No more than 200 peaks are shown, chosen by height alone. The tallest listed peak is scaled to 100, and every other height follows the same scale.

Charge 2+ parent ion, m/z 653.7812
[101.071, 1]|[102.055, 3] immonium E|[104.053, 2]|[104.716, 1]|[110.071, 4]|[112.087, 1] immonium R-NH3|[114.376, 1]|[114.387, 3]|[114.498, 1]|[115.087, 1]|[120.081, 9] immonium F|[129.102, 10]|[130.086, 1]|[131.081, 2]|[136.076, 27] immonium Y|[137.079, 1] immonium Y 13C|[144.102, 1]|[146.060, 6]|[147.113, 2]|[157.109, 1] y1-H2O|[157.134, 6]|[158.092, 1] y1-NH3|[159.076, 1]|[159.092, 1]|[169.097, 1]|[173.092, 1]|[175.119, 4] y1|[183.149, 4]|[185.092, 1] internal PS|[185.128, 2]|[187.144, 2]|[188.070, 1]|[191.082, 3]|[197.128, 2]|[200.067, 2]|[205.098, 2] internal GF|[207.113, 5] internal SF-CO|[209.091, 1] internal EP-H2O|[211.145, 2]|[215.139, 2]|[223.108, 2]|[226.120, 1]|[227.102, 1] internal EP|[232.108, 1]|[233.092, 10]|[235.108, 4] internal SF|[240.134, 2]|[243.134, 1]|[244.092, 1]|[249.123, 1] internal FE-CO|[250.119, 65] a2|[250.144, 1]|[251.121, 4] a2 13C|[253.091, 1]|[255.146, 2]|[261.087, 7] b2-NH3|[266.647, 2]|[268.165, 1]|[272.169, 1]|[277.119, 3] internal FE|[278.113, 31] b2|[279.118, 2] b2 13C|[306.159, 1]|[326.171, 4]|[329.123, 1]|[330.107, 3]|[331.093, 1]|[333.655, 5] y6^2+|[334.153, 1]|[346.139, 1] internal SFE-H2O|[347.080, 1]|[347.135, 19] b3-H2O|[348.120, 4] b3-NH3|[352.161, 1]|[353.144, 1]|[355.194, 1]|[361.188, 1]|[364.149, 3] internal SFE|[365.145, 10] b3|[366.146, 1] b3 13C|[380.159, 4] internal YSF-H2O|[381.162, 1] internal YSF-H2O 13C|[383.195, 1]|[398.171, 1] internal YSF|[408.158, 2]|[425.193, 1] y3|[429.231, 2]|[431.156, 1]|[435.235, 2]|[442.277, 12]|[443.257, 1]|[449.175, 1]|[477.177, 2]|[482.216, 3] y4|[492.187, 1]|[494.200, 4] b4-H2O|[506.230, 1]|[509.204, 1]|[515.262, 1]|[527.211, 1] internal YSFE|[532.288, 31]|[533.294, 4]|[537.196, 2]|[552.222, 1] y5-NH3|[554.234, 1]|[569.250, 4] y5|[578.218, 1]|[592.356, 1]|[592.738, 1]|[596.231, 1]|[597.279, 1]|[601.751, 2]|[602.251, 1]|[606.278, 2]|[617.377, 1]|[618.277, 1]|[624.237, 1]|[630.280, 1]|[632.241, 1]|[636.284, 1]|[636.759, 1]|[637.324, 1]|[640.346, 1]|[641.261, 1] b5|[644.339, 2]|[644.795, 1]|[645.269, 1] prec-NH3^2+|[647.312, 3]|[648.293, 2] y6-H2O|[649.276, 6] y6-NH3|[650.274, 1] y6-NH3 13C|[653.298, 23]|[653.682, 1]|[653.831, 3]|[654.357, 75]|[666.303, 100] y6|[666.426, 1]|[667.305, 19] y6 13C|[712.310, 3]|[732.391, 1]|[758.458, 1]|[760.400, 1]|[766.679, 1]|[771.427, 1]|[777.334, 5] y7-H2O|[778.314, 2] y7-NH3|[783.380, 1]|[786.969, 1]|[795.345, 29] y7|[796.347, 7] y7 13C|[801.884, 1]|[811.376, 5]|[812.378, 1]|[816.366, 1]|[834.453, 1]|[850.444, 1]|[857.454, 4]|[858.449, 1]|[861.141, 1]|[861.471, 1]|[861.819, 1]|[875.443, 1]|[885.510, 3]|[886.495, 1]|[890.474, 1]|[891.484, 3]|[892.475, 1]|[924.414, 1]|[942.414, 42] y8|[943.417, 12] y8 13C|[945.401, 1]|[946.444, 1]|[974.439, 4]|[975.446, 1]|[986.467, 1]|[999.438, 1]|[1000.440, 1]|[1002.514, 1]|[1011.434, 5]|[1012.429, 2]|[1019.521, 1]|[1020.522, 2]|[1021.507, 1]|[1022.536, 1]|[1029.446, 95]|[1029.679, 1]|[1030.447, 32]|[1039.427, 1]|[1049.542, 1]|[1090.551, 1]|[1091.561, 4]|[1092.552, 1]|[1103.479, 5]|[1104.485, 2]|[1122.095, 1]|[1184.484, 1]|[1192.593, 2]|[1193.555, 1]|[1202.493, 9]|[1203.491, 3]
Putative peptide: NYSFEPSGFCR
P(correct): 99%
Other candidates: n/a
Formula: C58H79N15O18S; Error: +2.3 ppm; Intensity explained: 47%; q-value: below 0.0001; From protein: Vitamin B12-dependent ribonucleotide reductase (Amuc_1970, B2UNR7); Protein positions: 1043-1053; Species: Akkermansia muciniphila; Neutral mass: 1305.548 Da; Stretches of unproven order: N1-Y2, F9-C10
Probable co-eluting peptide: ITAEGTDLIICR, 2+, precursor 652.85. Ions: 215.139 [b2]; 617.377 [y5]; 890.474 [y8]; 1019.521 [y9]; 1090.551 [y10]

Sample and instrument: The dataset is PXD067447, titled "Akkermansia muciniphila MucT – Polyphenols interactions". Sample species: Akkermansia muciniphila ATCC BAA-835. Recorded for this sample: strain: MucT (ATCC BAA-835); material: cells; medium: basal medium; treatment: vehicle control; time: 12 h. The protease used was trypsin. The instrument in this experiment was Orbitrap Exploris 480; ions were fragmented by HCD.